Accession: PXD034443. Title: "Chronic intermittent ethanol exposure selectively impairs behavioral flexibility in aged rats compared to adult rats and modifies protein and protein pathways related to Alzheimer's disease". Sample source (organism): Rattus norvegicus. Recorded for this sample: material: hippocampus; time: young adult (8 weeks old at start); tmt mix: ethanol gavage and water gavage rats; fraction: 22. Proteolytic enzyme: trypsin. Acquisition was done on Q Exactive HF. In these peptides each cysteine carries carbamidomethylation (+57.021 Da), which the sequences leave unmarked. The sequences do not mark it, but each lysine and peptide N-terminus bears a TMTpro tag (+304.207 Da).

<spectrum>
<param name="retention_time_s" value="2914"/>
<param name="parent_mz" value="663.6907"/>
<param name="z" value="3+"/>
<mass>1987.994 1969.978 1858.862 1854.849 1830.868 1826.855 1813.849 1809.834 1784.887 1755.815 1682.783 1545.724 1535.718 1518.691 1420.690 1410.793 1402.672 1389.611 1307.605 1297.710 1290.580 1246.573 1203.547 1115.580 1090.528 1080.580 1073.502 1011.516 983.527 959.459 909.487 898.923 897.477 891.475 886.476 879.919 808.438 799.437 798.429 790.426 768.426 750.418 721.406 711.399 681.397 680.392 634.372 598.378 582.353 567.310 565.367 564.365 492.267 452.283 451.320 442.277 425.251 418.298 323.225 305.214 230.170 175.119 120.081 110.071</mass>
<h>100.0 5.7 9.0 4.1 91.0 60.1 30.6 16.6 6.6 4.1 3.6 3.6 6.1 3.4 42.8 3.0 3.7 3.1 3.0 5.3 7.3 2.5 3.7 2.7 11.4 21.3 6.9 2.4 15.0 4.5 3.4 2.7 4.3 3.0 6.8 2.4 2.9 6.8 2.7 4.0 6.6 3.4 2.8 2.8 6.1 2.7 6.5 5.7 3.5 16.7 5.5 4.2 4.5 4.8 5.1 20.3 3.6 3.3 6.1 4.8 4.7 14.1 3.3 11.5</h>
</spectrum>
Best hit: LTDSSTPPSGSAQIAPR
Assignment confidence: 90%
Next best: n/a
Monoisotopic mass: 1988.0499 Da
Error: +0.2 ppm
Explained intensity: 15%
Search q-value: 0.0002
Protein match: Myotubularin (Mtm1, Q6AXQ4)
Location: 581-597
Organism: Rattus norvegicus
Precursor neutral mass: 1988.050 Da
Residues the ladder does not order: T2-D3, G10-P16
Fragment matches: 175.119 is y1 +R | 799.437 is y8 | 886.476 is y9 +S | 983.527 is y10 +P | 492.267 is y10++ | 1080.580 is y11 +P | 418.298 is b1 +L | 634.372 is b3 +TD | 721.406 is b4 +S | 808.438 is b5 +S | 909.487 is b6 +T | 790.426 is b5-H2O | 891.475 is b6-H2O | 305.214 is tag ion